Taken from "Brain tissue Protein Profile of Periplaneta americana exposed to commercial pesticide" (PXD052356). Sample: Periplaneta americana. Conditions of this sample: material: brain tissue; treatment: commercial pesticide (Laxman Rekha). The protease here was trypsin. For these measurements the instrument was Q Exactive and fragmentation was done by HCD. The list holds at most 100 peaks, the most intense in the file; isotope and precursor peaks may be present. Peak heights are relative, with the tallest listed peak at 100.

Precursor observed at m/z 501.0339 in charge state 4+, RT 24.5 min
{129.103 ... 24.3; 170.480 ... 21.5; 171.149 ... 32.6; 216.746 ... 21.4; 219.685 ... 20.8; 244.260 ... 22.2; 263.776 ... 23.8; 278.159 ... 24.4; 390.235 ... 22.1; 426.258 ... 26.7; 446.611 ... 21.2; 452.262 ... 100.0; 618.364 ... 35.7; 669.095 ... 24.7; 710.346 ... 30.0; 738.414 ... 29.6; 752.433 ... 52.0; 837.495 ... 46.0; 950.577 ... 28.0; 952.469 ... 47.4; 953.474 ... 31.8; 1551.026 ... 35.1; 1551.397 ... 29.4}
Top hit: VVVRPAGSALVELEEPHAK (prob. 90%)
Elemental formula: C89H149N25O27
Theoretical neutral mass: 2000.1055 Da
Error: +0.5 ppm
Cleavages seen: 5 of 18
Residues the ladder does not order: V1-A9, E12-L13, P16-K19
Matched peaks: 452.262 is y4; 710.346 is y6; 952.469 is y8; 837.495 is b9; 950.577 is b10; 129.103 is y1-H2O; 171.149 is a2; 953.474 is y8 M+1